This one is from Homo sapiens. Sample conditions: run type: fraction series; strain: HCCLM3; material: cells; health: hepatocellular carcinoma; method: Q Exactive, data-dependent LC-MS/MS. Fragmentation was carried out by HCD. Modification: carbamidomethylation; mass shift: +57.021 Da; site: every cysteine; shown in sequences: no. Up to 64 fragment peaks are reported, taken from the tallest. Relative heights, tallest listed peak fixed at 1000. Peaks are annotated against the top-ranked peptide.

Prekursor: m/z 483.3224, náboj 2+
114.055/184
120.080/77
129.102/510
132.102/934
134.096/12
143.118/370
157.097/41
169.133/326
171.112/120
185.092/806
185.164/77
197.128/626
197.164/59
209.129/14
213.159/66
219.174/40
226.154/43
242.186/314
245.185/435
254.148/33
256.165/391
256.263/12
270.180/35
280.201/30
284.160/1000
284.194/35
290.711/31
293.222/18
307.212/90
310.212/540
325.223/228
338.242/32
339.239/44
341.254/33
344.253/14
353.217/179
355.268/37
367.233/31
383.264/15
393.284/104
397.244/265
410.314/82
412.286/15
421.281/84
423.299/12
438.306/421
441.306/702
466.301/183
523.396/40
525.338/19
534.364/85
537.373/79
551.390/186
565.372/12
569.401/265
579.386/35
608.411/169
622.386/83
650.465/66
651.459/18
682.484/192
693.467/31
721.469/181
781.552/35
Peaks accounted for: b1 114.055, y1 132.102, internal AV-CO 143.118, a2 157.097, internal PV-CO 169.133, internal AV 171.112, b2 185.092, internal VL-CO 185.164, internal PV 197.128, internal VL 213.159, internal KP 226.154, internal LK 242.186, y2 245.185, a3 256.165, b3 284.160, internal AVL 284.194, internal PVL 310.212, internal KPV 325.223, internal LKP 339.239, internal VLK 341.254, y3 344.253, b4 397.244, internal VLKP 438.306, y4 441.306, b5 525.338, y5 569.401, b6 622.386, y6 682.484, y7 781.552
Interpretation: [Acetyl]-AAVLKPVLL
Reliability: confident
Close rivals: nothing close
Monoisotopic mass: 964.6321 Da | Precursor error: -1.9 ppm | Bond coverage: 8 of 8 | Protein: Programmed cell death protein 2-like (PDCD2L, Q9BRP1) | Location: 2-10 | Protein's organism: Homo sapiens | Residues the ladder does not order: none